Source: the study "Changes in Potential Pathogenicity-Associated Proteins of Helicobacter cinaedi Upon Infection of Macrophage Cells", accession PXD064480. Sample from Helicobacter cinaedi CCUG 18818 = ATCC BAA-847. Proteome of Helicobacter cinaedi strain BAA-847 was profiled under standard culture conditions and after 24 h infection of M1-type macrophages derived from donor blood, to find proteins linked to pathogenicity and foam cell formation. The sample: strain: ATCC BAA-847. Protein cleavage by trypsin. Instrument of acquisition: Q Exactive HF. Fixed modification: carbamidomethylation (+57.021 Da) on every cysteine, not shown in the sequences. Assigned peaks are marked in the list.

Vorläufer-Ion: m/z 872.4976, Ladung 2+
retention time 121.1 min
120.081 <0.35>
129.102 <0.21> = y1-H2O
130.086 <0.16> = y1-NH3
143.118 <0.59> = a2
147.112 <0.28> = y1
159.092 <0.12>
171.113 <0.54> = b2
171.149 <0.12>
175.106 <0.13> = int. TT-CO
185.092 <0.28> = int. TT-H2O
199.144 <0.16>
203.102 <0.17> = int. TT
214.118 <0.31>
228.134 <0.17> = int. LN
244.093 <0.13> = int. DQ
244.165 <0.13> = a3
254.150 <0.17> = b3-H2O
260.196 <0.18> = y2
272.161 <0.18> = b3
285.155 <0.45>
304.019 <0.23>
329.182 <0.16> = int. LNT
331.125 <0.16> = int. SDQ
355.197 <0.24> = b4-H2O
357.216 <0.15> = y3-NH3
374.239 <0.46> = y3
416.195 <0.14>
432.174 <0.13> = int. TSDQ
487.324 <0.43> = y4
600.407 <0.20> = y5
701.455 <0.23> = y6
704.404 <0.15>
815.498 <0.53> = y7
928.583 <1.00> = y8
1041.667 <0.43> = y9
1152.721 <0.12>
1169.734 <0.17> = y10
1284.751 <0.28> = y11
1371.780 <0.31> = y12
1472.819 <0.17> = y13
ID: AVTTSDQILNTLLNLK
How sure: high, 99%
Not ruled out: none in contention
Modifications: none
Elemental formula: C76H134N20O26
Monoisotopic mass: 1742.9778 Da
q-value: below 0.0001
Taxon: Helicobacter cinaedi